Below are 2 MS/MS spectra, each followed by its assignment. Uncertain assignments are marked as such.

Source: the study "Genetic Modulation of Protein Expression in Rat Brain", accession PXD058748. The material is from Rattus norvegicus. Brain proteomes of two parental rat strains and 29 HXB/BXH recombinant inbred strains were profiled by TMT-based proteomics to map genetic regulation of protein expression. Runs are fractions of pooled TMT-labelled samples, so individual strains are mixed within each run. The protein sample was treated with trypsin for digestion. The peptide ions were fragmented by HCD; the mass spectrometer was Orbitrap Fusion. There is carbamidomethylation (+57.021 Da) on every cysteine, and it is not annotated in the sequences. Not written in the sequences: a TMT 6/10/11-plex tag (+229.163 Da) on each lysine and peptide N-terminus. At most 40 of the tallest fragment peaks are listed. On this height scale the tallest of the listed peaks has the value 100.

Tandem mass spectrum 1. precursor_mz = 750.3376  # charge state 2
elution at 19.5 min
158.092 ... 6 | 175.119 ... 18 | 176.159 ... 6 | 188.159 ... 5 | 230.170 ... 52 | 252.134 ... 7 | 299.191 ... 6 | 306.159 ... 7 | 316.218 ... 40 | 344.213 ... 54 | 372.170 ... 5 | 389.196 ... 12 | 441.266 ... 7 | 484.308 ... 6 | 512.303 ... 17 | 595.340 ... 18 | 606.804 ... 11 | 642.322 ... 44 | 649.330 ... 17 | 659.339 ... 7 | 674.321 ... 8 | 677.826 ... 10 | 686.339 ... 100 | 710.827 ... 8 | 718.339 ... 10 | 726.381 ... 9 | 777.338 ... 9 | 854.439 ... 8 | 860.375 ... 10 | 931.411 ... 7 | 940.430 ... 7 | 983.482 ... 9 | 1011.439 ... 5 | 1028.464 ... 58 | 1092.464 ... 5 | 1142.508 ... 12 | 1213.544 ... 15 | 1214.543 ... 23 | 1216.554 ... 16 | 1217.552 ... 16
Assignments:
- 175.119: y1+ +R
- 306.159: y2+ +M
- 344.213: b1+ +N
- 441.266: b2+ +P
- 512.303: b3+ +A
- 659.339: b4+ +M(ox)
- 158.092: y1-NH3+
- 777.338: y6-CH4SO+
- 1092.464: y9-CH4SO+
- 595.340: b4-CH4SO+
- 316.218: a1+
- 484.308: a3+
- 718.339: precursor-CH4SO++
- 230.170: tag ion
Sequence: NPAM(ox)M(ox)QEMMR
Assignment confidence: uncertain
Next best: NPAM(ox)MQEM(ox)MR - outside chance
Localization is not certain.

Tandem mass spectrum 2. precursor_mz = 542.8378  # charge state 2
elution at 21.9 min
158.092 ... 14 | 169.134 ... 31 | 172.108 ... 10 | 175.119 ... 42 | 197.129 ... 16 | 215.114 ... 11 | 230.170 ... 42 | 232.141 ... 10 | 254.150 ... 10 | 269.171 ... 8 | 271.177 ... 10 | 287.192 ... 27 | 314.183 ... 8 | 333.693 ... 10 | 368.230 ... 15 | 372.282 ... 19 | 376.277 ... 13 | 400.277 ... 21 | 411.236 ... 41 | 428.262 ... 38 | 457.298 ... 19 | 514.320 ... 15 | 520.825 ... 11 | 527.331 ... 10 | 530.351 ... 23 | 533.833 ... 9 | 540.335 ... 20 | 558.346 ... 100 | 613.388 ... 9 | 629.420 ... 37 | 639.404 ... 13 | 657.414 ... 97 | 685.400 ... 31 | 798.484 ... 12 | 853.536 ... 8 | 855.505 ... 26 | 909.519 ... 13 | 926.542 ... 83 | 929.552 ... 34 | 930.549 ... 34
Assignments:
- 175.119: y1+ +R
- 428.262: y4+ +GPV
- 527.331: y5+ +V
- 685.400: y7+ +AS
- 798.484: y8+ +I
- 287.192: b1+ +G
- 400.277: b2+ +I
- 558.346: b4+ +AS
- 657.414: b5+ +V
- 158.092: y1-NH3+
- 411.236: y4-NH3+
- 540.335: b4-H2O+
- 639.404: b5-H2O+
- 372.282: a2+
- 530.351: a4+
- 629.420: a5+
- 533.833: precursor-H2O++
- 169.134: internal-PV-CO
- 197.129: internal-PV
- 254.150: internal-VGP
- 230.170: tag ion
Sequence: GIASVGPVR
Assignment confidence: uncertain
Next best: IGASVGPVR - outside chance
The peaks leave doubt about the order of one residue pair.